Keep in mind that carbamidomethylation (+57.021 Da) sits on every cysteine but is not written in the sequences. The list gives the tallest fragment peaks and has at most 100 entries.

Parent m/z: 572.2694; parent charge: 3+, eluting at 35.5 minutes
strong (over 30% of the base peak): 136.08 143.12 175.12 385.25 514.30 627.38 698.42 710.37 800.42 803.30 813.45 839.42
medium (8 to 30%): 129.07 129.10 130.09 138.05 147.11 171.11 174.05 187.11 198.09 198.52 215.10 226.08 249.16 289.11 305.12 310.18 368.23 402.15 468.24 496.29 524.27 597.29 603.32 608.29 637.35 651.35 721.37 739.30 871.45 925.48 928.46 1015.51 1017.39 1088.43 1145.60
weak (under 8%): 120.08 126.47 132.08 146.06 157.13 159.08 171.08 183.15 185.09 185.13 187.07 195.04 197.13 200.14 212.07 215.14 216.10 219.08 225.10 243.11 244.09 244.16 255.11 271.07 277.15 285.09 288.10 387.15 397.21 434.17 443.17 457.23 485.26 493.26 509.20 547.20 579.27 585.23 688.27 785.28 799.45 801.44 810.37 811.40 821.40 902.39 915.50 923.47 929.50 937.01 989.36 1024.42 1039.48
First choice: AM(+15.99)HSSTGDVDALEPLR (prob. 90%)
PTMs: oxidation on M2; Elemental formula: C70H115N21O27S; Monoisotopic mass: 1713.7992 Da; Intensity explained: 45%; Cleavages seen: 10 of 15; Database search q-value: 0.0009; Protein match: Cytoskeleton assembly control protein SLA2 (SMACR_05400, A0A8S8ZMF4); Residues: 215-230; Neutral mass: 1713.786 Da
Matched peaks:
m/z 385.25: y3
m/z 514.30: y4
m/z 813.45: y7
m/z 803.30: b8
m/z 627.38: y5
m/z 698.42: y6
m/z 175.12: y1
m/z 1088.43: b11
m/z 739.30: b8-CH4SO
m/z 1017.39: b10
m/z 215.10: DV internal
m/z 368.23: y3-NH3
m/z 496.29: y4-H2O
m/z 402.15: b8 2+
m/z 187.11: DV-CO internal
m/z 509.20: b10 2+
m/z 159.08: TG internal
m/z 157.13: AL-CO internal
m/z 219.08: b2
m/z 225.10: HS internal
m/z 187.07: DA internal
m/z 185.13: AL internal
m/z 387.15: GDVD internal
m/z 688.27: b7
m/z 443.17: b4
m/z 785.28: b8-H2O

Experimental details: Organism of origin: Sordaria macrospora. Sample conditions: strain: R19027 (wild type); genotype: wild type; genome: PRJNA391581; material: mycelium; time: 7 days; medium: BMM liquid medium; method: trypsin digestion, pH 8. Enzymatic digestion was performed using trypsin.